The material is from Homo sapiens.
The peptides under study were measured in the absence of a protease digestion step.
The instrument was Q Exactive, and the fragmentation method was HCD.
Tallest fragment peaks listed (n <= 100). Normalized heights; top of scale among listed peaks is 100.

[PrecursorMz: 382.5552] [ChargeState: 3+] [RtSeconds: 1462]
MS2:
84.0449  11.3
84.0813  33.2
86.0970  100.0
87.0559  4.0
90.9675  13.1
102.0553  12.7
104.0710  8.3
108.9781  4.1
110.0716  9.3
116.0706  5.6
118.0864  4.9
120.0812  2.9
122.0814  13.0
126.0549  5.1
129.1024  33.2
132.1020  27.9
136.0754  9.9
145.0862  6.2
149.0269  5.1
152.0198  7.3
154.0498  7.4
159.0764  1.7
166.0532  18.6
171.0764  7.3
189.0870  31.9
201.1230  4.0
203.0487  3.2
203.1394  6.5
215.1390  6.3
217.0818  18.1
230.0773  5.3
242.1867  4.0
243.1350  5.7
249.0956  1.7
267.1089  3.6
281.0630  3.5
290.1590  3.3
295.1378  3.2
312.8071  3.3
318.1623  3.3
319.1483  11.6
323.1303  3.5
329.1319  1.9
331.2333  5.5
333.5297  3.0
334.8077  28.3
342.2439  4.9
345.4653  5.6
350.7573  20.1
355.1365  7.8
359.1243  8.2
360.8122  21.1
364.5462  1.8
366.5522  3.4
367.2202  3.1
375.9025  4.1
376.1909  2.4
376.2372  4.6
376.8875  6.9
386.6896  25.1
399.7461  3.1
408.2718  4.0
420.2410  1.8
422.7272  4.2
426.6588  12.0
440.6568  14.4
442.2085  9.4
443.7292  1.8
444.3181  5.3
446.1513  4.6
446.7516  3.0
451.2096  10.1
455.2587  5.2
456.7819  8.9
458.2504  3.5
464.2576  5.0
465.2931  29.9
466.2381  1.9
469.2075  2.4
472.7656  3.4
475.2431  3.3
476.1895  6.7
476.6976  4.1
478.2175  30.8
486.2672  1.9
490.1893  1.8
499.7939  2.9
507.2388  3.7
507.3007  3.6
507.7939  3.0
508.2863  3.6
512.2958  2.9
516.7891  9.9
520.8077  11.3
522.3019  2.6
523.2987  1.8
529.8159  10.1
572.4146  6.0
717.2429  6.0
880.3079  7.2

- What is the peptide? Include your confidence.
  1) SENDKKIKAL: 99%

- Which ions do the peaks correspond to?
  132.1020 is y1, 203.1394 is y2, 331.2333 is y3, 444.3181 is y4, 572.4146 is y5, 350.7573 is y6^2, 408.2718 is y7^2, 465.2931 is y8^2, 529.8159 is y9^2, 217.0818 is b2, 446.1513 is b4, 342.2439 is y6-NH3^2, 456.7819 is y8-NH3^2, 520.8077 is y9-H2O^2, 189.0870 is a2, 486.2672 is int. NDKK, 84.0449 is Imm-E-H2O, 84.0813 is Imm-K-NH3, 86.0970 is Imm-L/I, 87.0559 is Imm-N, 102.0553 is Imm-E